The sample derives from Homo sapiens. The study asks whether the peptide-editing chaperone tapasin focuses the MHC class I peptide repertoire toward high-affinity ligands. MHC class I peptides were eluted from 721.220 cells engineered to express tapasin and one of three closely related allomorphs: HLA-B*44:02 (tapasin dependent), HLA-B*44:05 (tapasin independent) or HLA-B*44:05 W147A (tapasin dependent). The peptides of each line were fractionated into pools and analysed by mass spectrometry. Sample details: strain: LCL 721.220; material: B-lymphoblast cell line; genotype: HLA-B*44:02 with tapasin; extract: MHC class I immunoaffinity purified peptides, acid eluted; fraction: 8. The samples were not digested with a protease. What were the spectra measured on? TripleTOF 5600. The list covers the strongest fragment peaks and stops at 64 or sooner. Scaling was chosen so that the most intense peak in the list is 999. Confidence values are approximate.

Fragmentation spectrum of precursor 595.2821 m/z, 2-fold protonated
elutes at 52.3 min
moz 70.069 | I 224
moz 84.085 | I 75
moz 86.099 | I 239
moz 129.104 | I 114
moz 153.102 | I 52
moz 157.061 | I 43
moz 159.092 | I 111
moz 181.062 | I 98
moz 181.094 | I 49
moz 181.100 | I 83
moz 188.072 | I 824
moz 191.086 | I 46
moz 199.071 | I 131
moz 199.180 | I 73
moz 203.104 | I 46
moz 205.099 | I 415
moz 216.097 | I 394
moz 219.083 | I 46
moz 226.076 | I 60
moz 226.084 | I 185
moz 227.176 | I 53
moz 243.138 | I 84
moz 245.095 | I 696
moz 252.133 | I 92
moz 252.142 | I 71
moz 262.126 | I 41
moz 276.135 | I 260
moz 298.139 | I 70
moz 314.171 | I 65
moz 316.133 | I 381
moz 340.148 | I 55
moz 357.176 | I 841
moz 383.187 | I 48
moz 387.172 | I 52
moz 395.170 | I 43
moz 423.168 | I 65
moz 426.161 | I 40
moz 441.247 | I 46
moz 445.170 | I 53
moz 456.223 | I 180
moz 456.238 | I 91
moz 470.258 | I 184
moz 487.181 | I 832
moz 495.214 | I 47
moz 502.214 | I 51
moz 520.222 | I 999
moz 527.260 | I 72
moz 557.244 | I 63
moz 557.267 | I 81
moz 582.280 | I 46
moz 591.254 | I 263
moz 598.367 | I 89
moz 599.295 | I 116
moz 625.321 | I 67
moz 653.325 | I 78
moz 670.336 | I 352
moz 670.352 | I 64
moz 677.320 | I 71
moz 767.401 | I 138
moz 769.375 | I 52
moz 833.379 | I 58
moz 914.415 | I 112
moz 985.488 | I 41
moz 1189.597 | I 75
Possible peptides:
- NEIIEAPM[Oxidation]AW	0.99
Chemical formula: C53H80N12O17S | Precursor mass error: +1.0 ppm | Explained intensity: 62% | Bond coverage: 7 of 9 | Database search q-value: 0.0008 | Protein match: Glycine amidinotransferase, mitochondrial (GATM, P50440) | Residues: 177-186 | Organism: Homo sapiens | Measured neutral mass: 1188.550 Da
Peaks accounted for: 86.099 -> immonium L/I | 159.092 -> immonium W | 199.180 -> internal II-CO | 205.099 -> y1 | 216.097 -> a2 | 226.084 -> b2-H2O | 227.176 -> internal II | 245.095 -> internal PM[Oxidation] | 276.135 -> y2 | 298.139 -> internal EAP | 314.171 -> internal IEA | 316.133 -> internal APM[Oxidation] | 340.148 -> b3-NH3 | 357.176 -> b3 | 423.168 -> y3 | 445.170 -> internal EAPM[Oxidation] | 456.223 -> y4-CH4SO | 470.258 -> b4 | 520.222 -> y4 | 527.260 -> y5-CH4SO | 582.280 -> b5-NH3 | 591.254 -> y5 | 599.295 -> b5 | 653.325 -> b6-NH3 | 670.336 -> b6 | 767.401 -> b7 | 833.379 -> y7 | 914.415 -> b8